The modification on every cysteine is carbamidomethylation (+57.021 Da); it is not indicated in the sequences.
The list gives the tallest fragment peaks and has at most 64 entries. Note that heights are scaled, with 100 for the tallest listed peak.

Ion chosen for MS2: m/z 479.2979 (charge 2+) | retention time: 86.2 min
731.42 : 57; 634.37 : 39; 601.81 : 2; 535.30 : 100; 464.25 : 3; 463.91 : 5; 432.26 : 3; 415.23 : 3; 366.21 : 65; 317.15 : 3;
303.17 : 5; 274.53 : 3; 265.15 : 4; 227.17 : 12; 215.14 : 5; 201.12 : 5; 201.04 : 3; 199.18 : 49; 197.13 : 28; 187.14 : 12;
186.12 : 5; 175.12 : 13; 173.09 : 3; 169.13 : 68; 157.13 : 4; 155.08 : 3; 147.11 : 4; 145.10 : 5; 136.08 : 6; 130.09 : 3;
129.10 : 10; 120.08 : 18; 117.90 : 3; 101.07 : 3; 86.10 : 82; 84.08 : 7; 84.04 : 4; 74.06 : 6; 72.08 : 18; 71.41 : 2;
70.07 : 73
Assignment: LLPVGGFVR
Assignment confidence: very high, 99%
Modified residues: none | Chemical formula: C46H76N12O10 | Error: +0.5 ppm | Backbone bonds with an ion: 4 of 8 | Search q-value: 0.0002 | Protein match: Zinc metalloprotease (BATR1942_06080, A0ABN3Z993) | Species: Bacillus atrophaeus
Peak assignments: imm P at 70.07, imm V at 72.08, imm L/I at 86.10, imm F at 120.08, int. PV-CO at 169.13, y1 at 175.12, int. PV at 197.13, a2 at 199.18, b2 at 227.17, y7^2 at 366.21, y5 at 535.30, y6 at 634.37, y7 at 731.42

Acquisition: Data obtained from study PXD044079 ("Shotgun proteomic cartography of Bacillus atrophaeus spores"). Sample source (organism): Bacillus atrophaeus ATCC 9372. Experimental condition: strain: ATCC 9372; material: spores; extract: SDS-PAGE single band, trypsin digest. Protein cleavage by trypsin. The instrument in this experiment was Q Exactive HF.